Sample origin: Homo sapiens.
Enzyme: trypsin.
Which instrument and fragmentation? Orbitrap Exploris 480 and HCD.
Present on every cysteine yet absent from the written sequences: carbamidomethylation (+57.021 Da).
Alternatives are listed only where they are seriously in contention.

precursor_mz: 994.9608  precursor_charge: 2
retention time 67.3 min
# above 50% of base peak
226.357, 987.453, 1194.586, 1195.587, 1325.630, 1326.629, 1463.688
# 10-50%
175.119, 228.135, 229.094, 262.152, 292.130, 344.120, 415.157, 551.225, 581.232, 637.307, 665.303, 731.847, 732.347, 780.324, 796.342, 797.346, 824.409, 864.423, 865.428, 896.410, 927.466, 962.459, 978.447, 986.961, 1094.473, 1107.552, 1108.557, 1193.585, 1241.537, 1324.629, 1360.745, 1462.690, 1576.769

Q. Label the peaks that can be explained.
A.
ion	m/z
y1	175.119
y2	262.152
y4	551.225
y7	864.423
y10	1193.585
y11	1324.629
b2	229.094
b3	344.120
b4	415.157
b6	665.303
b7	796.342
b9-H2O	978.447
a6	637.307

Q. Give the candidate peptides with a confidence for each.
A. NNDALHMSLESLICESR (0.99)

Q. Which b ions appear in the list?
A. b2, b3, b4, b6 and b7.

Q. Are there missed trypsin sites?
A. Count: 0.